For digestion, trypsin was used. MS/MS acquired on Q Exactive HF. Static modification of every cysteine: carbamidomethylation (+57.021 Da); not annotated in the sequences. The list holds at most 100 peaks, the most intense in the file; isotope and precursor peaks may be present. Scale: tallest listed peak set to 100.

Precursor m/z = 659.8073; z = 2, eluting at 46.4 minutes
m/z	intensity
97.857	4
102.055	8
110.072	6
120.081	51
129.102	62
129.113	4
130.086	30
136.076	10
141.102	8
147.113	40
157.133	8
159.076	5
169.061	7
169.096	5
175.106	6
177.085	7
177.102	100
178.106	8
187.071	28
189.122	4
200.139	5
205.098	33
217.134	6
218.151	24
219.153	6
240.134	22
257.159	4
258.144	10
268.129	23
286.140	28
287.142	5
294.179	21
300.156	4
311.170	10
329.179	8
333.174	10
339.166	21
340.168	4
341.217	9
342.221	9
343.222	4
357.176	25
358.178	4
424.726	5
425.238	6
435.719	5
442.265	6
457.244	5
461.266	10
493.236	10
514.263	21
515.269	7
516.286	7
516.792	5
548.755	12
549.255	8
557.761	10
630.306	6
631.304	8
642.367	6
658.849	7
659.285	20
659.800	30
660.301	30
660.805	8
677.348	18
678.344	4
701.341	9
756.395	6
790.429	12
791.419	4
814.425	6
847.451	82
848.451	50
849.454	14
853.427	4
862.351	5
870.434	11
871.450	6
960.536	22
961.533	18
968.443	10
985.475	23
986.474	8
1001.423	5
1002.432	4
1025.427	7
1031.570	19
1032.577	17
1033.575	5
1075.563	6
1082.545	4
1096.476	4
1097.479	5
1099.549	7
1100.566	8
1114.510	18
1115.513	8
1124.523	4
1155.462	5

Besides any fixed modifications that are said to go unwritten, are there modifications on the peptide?
No modification to report.

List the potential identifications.
GFEDNNKGYFK, secure, 99%

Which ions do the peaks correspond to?
102.06 -> imm. E, 120.08 -> imm. F, 129.10 -> y1-18, 130.09 -> y1-17, 136.08 -> imm. Y, 147.11 -> y1, 177.10 -> a2, 178.11 -> a2 M+1, 205.10 -> b2, 294.18 -> y2, 435.72 -> y7(2+), 457.24 -> y3, 493.24 -> y8(2+), 514.26 -> y4, 515.27 -> y4 M+1, 548.76 -> y9-18(2+), 549.26 -> y9-18(2+) M+1, 557.76 -> y9(2+), 631.30 -> y10(2+), 642.37 -> y5, 659.80 -> p(2+), 660.30 -> p(2+) M+1, 660.81 -> p(2+) M+2, 756.40 -> y6, 853.43 -> y7-17, 862.35 -> b8, 870.43 -> y7, 968.44 -> y8-17, 985.48 -> y8, 986.47 -> y8 M+1, 1025.43 -> b9, 1097.48 -> y9-17, 1114.51 -> y9, 1115.51 -> y9 M+1, 1155.46 -> b10-17
Probably co-isolated: EGVAIGLSEKDAK/2 at m/z 658.86, with 187.07 -> b2, 218.15 -> y2, 286.14 -> b3, 333.17 -> y3, 357.18 -> b4, 461.27 -> y4, 677.35 -> y6, 790.43 -> y7, 847.45 -> y8, 960.54 -> y9, 1031.57 -> y10